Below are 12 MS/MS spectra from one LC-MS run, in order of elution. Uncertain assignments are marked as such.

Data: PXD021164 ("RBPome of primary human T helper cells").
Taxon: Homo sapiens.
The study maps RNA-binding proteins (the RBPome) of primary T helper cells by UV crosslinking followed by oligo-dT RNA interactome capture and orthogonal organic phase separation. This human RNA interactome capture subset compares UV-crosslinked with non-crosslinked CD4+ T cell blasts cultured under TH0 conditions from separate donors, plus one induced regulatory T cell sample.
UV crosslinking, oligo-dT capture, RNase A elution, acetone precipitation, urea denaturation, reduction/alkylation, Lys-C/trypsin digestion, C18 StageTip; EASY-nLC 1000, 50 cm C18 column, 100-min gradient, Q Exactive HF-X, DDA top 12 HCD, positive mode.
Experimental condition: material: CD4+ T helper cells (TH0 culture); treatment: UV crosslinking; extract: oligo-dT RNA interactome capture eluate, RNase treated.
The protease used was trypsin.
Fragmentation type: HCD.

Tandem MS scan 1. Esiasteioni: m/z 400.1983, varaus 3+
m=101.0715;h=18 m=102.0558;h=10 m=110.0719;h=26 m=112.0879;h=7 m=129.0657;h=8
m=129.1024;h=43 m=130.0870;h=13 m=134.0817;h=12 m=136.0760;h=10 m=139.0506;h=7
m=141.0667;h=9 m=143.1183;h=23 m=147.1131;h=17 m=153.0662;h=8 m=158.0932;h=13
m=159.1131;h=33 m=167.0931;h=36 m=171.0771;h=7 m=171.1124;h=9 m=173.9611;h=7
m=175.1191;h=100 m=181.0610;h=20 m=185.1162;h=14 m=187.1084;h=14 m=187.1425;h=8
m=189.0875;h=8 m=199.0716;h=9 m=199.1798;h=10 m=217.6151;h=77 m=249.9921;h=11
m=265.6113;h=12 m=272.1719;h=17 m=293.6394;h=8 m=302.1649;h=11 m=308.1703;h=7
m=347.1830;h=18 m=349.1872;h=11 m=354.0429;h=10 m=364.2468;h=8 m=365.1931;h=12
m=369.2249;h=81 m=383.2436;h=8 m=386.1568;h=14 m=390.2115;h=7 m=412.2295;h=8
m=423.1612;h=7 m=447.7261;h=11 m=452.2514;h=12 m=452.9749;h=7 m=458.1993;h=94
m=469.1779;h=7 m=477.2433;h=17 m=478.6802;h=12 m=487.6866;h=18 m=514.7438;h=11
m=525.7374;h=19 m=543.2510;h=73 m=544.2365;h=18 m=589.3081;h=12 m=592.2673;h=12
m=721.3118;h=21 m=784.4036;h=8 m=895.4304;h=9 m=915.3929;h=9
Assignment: LGIH[Carbamidomethyl]EDSTNR 0.75 / anything else 0.25
Interpreted peaks: {"102.0558": "E immonium", "110.0719": "H immonium", "112.0879": "R-NH3 immonium", "143.1183": "a2+", "158.0932": "y1-NH3+", "171.1124": "b2+", "175.1191": "y1+", "365.1931": "int. GIH[Carbamidomethyl]", "390.2115": "y3+", "458.1993": "y7++", "477.2433": "y4+", "514.7438": "y8++", "543.2510": "y9++", "589.3081": "b5-H2O+", "592.2673": "y5+", "721.3118": "y6+", "915.3929": "y7+"}

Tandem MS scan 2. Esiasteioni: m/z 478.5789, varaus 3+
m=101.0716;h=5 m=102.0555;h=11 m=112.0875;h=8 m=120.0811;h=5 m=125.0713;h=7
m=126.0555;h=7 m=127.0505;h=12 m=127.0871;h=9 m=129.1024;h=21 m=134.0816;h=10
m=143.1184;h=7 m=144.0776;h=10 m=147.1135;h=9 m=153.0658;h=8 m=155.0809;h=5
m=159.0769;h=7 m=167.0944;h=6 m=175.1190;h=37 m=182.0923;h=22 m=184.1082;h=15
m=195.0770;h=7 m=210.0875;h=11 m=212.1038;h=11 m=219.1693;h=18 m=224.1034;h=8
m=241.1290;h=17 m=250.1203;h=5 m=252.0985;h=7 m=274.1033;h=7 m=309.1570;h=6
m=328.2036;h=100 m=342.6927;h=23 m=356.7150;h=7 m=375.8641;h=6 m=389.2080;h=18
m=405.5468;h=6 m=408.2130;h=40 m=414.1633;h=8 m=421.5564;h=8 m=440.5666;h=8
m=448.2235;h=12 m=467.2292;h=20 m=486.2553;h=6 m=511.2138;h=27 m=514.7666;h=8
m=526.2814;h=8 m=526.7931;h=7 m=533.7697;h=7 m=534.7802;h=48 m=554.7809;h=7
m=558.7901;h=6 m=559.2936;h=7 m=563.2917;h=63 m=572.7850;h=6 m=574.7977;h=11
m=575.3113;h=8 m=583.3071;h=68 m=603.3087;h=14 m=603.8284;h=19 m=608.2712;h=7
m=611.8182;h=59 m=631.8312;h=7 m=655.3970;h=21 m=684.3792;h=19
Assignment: NPPPNSD[Carbamidomethyl]PNLRR 0.30 / [Carbamidomethyl]-NPPPNSDPNLRR 0.10 / anything else 0.60
These differ only in where the modification sits.
Interpreted peaks for the first candidate: {"112.0875": "R-NH3 immonium", "175.1190": "y1+", "184.1082": "a2+", "195.0770": "b2-NH3+", "212.1038": "b2+", "309.1570": "b3+", "328.2036": "y5++", "375.8641": "y9+++", "408.2130": "y10+++", "440.5666": "y11+++", "514.7666": "y8++", "554.7809": "y9-NH3++", "563.2917": "y9++", "603.3087": "y10-NH3++", "611.8182": "y10++", "655.3970": "y5+"}

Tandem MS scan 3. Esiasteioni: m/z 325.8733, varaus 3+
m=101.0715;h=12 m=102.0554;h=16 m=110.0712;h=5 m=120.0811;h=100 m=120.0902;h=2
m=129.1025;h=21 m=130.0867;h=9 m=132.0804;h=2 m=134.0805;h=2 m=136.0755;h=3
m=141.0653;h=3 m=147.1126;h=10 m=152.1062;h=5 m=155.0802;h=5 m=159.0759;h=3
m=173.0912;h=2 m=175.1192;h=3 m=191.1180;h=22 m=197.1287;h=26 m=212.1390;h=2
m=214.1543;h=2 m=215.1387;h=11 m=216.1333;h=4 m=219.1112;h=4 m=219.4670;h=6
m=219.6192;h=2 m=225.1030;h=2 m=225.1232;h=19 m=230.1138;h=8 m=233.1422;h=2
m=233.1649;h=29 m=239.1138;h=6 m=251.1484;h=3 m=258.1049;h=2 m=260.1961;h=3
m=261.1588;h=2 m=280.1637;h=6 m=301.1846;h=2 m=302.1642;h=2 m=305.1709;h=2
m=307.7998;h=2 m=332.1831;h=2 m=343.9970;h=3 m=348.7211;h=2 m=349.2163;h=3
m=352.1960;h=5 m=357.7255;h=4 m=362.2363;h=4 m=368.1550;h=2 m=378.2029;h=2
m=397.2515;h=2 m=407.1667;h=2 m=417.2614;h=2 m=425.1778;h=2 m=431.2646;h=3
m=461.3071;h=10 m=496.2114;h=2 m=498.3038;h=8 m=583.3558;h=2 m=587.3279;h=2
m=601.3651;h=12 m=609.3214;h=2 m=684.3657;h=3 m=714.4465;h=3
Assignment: LFIGGLNLK selected as M+1 0.80 / anything else 0.20
Interpreted peaks: {"120.0811": "F immonium", "129.1025": "y1-H2O+", "130.0867": "y1-NH3+", "147.1126": "y1+", "233.1649": "a2+", "260.1961": "y2+", "261.1588": "b2+", "301.1846": "y6++", "349.2163": "y7-NH3++", "357.7255": "y7++", "431.2646": "b4+", "583.3558": "b6-H2O+", "601.3651": "b6+", "714.4465": "y7+"}

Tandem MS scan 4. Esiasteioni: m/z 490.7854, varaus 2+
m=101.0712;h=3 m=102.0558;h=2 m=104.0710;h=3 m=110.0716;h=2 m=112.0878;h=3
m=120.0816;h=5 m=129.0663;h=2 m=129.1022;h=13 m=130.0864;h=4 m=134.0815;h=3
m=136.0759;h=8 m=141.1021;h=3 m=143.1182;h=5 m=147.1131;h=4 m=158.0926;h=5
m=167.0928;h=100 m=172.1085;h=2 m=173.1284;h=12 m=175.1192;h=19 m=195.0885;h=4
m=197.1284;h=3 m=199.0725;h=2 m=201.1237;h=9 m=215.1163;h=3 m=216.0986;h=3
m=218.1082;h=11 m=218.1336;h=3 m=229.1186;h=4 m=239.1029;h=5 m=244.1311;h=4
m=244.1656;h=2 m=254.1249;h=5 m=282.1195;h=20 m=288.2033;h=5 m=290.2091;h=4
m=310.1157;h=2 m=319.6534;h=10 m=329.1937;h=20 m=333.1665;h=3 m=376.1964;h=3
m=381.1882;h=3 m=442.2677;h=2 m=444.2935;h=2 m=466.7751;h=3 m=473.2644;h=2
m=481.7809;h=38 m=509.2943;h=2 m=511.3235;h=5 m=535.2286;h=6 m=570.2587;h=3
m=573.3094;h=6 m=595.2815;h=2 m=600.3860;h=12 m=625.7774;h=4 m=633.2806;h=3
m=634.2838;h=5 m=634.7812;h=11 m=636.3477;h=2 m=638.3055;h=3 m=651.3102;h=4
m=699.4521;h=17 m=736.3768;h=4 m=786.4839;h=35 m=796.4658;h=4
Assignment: H[Carbamidomethyl]SVGVVIGR 0.75 / [Carbamidomethyl]-HSVGVVIGR 0.10
These differ only in where the modification sits.
Interpreted peaks for the first candidate: {"110.0716": "H immonium", "112.0878": "R-NH3 immonium", "158.0926": "y1-NH3+", "167.0928": "a1+", "175.1192": "y1+", "215.1163": "y2-NH3+", "244.1311": "int. SVG", "254.1249": "a2+", "282.1195": "b2+", "381.1882": "b3+", "444.2935": "y4+", "481.7809": "p-H2O++", "600.3860": "y6+", "636.3477": "b6+", "699.4521": "y7+", "786.4839": "y8+"}

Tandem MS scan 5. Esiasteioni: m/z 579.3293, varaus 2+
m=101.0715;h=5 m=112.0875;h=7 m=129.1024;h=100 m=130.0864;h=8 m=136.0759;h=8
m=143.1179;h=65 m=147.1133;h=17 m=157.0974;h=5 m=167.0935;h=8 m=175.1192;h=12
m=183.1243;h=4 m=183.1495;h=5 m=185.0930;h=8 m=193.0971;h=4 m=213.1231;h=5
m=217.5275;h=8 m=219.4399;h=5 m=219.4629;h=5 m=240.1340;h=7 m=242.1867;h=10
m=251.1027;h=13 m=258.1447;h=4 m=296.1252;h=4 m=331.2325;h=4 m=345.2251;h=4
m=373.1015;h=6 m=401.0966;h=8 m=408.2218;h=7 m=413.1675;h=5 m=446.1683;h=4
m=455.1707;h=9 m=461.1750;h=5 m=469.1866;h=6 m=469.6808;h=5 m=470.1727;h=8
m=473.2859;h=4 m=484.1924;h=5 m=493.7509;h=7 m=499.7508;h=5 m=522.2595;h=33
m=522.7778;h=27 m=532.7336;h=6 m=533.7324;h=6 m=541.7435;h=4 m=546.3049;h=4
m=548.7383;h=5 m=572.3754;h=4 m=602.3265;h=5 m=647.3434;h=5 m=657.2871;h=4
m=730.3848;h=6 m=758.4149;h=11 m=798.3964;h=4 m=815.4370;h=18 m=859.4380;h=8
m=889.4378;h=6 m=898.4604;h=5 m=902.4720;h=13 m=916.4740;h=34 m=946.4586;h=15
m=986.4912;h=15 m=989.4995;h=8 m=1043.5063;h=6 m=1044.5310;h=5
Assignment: LKGD[Carbamidomethyl]DLQAIK 0.35 / LKGDD[Carbamidomethyl]LQAIK 0.35 / anything else 0.30
These differ only in where the modification sits.
Interpreted peaks for the first candidate: {"101.0715": "Q immonium", "129.1024": "y1-H2O+", "130.0864": "y1-NH3+", "147.1133": "y1+", "242.1867": "b2+", "331.2325": "y3+", "522.7778": "y9++", "572.3754": "y5+", "859.4380": "y7+", "898.4604": "b8+", "916.4740": "y8+"}

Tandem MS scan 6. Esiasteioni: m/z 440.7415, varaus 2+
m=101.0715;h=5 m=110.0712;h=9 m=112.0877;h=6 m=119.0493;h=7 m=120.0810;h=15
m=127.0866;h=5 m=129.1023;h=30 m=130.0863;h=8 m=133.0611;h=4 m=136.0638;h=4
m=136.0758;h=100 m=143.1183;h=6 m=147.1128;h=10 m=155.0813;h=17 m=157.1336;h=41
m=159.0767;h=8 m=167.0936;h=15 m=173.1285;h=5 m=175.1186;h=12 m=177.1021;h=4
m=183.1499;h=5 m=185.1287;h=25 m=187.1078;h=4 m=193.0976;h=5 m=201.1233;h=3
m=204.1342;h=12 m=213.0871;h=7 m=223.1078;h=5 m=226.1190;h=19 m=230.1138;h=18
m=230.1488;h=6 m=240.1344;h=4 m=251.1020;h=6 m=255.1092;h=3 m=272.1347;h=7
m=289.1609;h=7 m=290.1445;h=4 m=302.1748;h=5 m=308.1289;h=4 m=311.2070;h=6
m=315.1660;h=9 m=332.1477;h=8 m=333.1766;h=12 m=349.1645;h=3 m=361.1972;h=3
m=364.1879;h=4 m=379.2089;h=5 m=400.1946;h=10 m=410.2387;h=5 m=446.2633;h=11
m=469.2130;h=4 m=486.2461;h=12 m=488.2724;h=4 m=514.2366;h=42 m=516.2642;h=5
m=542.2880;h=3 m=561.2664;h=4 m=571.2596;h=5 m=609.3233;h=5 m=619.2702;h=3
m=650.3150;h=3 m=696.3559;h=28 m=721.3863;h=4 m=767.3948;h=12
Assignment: LASYLE[Carbamidomethyl]K 0.75 / anything else 0.25
Interpreted peaks: {"129.1023": "y1-H2O+", "130.0863": "y1-NH3+", "136.0758": "Y immonium", "147.1128": "y1+", "157.1336": "a2+", "185.1287": "b2+", "315.1660": "y2-H2O+", "333.1766": "y2+", "364.1879": "int. SYL", "446.2633": "y3+", "609.3233": "y4+", "696.3559": "y5+", "767.3948": "y6+"}

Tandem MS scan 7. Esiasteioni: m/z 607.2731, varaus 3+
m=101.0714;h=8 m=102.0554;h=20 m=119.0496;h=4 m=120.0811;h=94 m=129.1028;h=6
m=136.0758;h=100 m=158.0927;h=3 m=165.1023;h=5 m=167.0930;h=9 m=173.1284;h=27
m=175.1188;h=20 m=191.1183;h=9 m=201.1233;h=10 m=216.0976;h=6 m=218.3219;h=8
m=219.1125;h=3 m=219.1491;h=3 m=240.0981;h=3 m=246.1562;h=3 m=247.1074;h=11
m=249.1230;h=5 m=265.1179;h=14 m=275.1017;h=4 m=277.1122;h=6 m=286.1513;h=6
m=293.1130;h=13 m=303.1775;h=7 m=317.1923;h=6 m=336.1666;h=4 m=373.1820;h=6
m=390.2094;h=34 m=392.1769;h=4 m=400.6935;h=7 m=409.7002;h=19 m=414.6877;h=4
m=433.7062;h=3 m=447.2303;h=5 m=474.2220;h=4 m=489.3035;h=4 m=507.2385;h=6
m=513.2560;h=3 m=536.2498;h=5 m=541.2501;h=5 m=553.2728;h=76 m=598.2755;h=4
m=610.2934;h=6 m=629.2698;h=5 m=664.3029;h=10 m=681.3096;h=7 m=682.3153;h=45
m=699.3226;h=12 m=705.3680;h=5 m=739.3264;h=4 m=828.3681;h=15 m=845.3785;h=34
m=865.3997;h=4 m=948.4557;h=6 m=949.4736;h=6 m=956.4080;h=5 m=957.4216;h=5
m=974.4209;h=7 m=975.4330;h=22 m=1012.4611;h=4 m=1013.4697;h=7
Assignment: FAQH[Carbamidomethyl]GTFEYEYSQR 0.60 / [Carbamidomethyl]-FAQHGTFEYEYSQR 0.10 / anything else 0.30
These differ only in where the modification sits.
Interpreted peaks for the first candidate: {"101.0714": "Q immonium", "102.0554": "E immonium", "120.0811": "F immonium", "136.0758": "Y immonium", "158.0927": "y1-NH3+", "175.1188": "y1+", "191.1183": "a2+", "216.0976": "int. SQ", "219.1125": "b2+", "249.1230": "int. TF", "265.1179": "int. EY-CO", "275.1017": "int. EY-H2O", "286.1513": "y2-NH3+", "293.1130": "int. EY", "303.1775": "y2+", "373.1820": "y3-NH3+", "390.2094": "y3+", "513.2560": "a4+", "536.2498": "y4-NH3+", "541.2501": "b4+", "553.2728": "y4+", "598.2755": "b5+", "664.3029": "y5-H2O+", "681.3096": "b6-H2O+", "682.3153": "y5+", "699.3226": "b6+", "845.3785": "y6+", "956.4080": "y7-H2O+", "957.4216": "b8-H2O+", "974.4209": "y7+", "975.4330": "b8+"}

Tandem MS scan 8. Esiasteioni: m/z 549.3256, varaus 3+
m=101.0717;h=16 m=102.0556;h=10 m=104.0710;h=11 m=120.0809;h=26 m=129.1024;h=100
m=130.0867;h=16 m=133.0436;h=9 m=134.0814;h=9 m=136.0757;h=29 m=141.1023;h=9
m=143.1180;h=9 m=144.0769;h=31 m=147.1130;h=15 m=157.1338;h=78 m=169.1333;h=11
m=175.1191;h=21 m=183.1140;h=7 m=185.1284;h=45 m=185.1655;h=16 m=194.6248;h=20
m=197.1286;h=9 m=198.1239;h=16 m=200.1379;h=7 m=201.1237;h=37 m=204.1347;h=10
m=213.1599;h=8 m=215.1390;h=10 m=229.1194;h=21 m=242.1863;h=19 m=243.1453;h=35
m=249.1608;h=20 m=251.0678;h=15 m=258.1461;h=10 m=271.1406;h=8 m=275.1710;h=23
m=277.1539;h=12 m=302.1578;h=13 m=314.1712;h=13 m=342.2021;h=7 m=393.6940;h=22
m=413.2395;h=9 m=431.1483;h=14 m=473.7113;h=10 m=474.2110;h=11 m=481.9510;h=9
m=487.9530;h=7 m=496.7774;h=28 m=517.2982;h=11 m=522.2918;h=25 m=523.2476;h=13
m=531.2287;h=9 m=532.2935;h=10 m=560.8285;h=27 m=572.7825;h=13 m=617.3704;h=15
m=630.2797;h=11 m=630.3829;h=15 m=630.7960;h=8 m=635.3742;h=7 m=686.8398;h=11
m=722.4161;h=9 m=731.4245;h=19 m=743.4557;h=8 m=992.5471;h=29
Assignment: ALEVIKPAH[Carbamidomethyl]ILQEK 0.70 / anything else 0.30
Interpreted peaks: {"101.0717": "Q immonium", "102.0556": "E immonium", "129.1024": "y1-H2O+", "130.0867": "y1-NH3+", "147.1130": "y1+", "157.1338": "a2+", "185.1284": "b2+", "258.1461": "y2-H2O+", "314.1712": "b3+", "342.2021": "int. LEV", "413.2395": "b4+", "487.9530": "y12+++", "496.7774": "y8++", "517.2982": "y4+", "560.8285": "y9++", "617.3704": "y10++", "630.3829": "y5+", "722.4161": "y12-H2O++", "731.4245": "y12++", "992.5471": "y8+"}

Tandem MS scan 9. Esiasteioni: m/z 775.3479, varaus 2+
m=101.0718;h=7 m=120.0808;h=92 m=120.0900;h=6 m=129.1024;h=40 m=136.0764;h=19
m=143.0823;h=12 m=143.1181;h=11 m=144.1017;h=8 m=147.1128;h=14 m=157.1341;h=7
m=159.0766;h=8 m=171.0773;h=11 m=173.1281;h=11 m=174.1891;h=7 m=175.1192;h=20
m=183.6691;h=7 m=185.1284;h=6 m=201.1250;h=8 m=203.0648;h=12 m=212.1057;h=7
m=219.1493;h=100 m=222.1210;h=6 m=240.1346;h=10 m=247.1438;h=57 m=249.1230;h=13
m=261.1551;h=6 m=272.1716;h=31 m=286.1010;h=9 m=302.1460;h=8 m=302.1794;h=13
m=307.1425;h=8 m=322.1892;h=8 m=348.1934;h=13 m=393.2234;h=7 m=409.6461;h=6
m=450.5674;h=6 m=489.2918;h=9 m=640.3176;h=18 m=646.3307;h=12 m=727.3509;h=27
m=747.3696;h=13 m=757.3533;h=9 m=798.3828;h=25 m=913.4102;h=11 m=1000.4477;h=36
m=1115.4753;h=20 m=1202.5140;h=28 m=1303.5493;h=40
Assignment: VFTSDSDASGW[Trp->Kynurenin]AFR 0.90
Mods: oxidation to kynurenine on W11; Order not shown by the fragments: V1-F2, G10-W11
Interpreted peaks: {"120.0808": "F immonium", "159.0766": "int. AS", "175.1192": "y1+", "203.0648": "int. SD", "219.1493": "a2+", "247.1438": "b2+", "249.1230": "int. FT", "322.1892": "y2+", "348.1934": "b3+", "393.2234": "y3+", "640.3176": "y5+", "727.3509": "y6+", "798.3828": "y7+", "913.4102": "y8+", "1000.4477": "y9+", "1115.4753": "y10+", "1202.5140": "y11+", "1303.5493": "y12+"}

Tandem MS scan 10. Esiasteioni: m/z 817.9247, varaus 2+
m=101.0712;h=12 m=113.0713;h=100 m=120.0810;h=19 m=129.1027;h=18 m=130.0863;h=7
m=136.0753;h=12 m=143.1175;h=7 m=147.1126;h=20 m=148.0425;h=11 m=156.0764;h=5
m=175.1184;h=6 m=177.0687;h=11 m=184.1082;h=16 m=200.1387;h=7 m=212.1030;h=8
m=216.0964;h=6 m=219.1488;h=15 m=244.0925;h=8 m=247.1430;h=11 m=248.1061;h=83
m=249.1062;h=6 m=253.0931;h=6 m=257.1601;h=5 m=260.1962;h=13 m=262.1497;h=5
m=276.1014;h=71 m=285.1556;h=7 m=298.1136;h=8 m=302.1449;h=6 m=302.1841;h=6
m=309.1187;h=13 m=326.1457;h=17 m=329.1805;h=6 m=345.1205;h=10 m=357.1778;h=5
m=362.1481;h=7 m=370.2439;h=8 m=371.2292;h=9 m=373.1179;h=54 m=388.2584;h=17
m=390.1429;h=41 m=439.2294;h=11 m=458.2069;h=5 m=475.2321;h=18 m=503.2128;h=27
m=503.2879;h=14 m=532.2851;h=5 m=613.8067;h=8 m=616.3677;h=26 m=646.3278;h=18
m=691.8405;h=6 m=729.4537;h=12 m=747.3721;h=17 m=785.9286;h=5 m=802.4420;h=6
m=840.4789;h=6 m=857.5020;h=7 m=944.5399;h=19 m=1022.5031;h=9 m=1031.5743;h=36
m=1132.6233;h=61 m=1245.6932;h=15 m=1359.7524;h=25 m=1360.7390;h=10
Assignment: [Carbamidomethyl]-M[Oxidation]ANITSSQILDQLK 0.60 / anything else 0.40
Interpreted peaks: {"101.0712": "Q immonium", "129.1027": "y1-H2O+", "130.0863": "y1-NH3+", "147.1126": "y1+", "177.0687": "a1+", "212.1030": "b2-CH4SO+", "216.0964": "int. SQ", "244.0925": "int. DQ", "248.1061": "a2+", "260.1962": "y2+", "276.1014": "b2+", "326.1457": "b3-CH4SO+", "329.1805": "int. NIT", "357.1778": "int. LDQ", "362.1481": "a3+", "370.2439": "y3-H2O+", "371.2292": "y3-NH3+", "373.1179": "b3-NH3+", "388.2584": "y3+", "390.1429": "b3+", "439.2294": "b4-CH4SO+", "503.2879": "y4+", "616.3677": "y5+", "729.4537": "y6+", "785.9286": "p-CH4SO++", "840.4789": "y7-NH3+", "857.5020": "y7+", "944.5399": "y8+", "1031.5743": "y9+", "1132.6233": "y10+", "1245.6932": "y11+", "1359.7524": "y12+"}

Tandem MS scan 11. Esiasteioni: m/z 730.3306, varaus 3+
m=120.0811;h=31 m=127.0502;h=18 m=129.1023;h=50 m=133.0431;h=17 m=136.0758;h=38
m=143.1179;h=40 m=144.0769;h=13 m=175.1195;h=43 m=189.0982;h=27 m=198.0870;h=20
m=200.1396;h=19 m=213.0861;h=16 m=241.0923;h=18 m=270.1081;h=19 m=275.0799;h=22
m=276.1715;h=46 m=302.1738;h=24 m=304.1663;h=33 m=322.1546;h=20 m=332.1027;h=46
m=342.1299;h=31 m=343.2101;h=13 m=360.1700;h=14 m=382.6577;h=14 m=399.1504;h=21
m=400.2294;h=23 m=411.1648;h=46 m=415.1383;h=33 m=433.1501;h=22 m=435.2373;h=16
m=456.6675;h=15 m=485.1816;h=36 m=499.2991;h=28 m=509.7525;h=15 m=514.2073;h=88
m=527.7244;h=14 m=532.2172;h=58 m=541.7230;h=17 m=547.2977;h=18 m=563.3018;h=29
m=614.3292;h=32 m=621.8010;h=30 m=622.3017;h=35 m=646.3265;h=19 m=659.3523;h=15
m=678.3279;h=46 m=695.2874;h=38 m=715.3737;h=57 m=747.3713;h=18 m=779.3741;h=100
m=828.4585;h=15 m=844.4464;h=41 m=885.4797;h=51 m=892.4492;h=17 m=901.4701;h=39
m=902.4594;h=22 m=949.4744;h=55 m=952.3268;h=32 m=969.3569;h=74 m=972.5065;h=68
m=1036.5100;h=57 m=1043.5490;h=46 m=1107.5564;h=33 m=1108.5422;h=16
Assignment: [Carbamidomethyl]-NC[Carbamidomethyl]TVYC[Carbamidomethyl]GGIASGLTDQLM[Oxidation]R 0.70 / anything else 0.30
Interpreted peaks: {"133.0431": "C(cam) immonium", "136.0758": "Y immonium", "144.0769": "a1+", "175.1195": "y1+", "275.0799": "int. C[Carbamidomethyl]GG", "322.1546": "y2+", "332.1027": "b2+", "415.1383": "b3-H2O+", "433.1501": "b3+", "435.2373": "y3+", "499.2991": "y4-CH4SO+", "509.7525": "y9-H2O++", "514.2073": "b4-H2O+", "532.2172": "b4+", "563.3018": "y4+", "614.3292": "y5-CH4SO+", "678.3279": "y5+", "695.2874": "b5+", "715.3737": "y6-CH4SO+", "779.3741": "y6+", "828.4585": "y7-CH4SO+", "885.4797": "y8-CH4SO+", "892.4492": "y7+", "949.4744": "y8+", "952.3268": "b8-NH3+", "969.3569": "b8+", "972.5065": "y9-CH4SO+", "1036.5100": "y9+", "1043.5490": "y10-CH4SO+", "1107.5564": "y10+"}

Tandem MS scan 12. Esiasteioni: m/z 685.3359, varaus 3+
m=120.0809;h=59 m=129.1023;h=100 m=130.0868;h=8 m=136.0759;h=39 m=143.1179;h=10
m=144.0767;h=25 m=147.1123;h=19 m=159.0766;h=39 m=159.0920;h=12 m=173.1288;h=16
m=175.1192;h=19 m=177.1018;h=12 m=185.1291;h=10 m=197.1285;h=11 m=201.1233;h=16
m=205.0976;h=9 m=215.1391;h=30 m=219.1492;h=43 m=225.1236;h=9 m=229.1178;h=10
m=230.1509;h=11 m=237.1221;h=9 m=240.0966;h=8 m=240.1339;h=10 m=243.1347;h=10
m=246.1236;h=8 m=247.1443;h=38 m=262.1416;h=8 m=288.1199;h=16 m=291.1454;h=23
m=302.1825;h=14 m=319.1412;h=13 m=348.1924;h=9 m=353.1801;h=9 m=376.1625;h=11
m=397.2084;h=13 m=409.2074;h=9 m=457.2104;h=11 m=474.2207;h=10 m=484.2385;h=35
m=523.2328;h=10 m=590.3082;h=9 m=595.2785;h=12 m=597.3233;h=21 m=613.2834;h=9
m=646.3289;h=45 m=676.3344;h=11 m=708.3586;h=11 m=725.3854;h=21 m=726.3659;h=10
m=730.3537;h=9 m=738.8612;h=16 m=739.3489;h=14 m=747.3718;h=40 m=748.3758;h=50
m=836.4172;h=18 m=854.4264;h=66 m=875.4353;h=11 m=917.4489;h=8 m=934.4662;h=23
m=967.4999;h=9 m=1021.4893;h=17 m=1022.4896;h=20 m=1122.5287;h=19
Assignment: ELTTE[Carbamidomethyl]IDNNIEQISSYK 0.65 / anything else 0.35
Interpreted peaks: {"129.1023": "y1-H2O+", "130.0868": "y1-NH3+", "136.0759": "Y immonium", "147.1123": "y1+", "215.1391": "a2+", "225.1236": "b2-H2O+", "243.1347": "b2+", "397.2084": "y3+", "484.2385": "y4+", "597.3233": "y5+", "613.2834": "b5-H2O+", "708.3586": "y6-NH3+", "725.3854": "y6+", "726.3659": "b6-H2O+", "836.4172": "y7-H2O+", "854.4264": "y7+", "967.4999": "y8+"}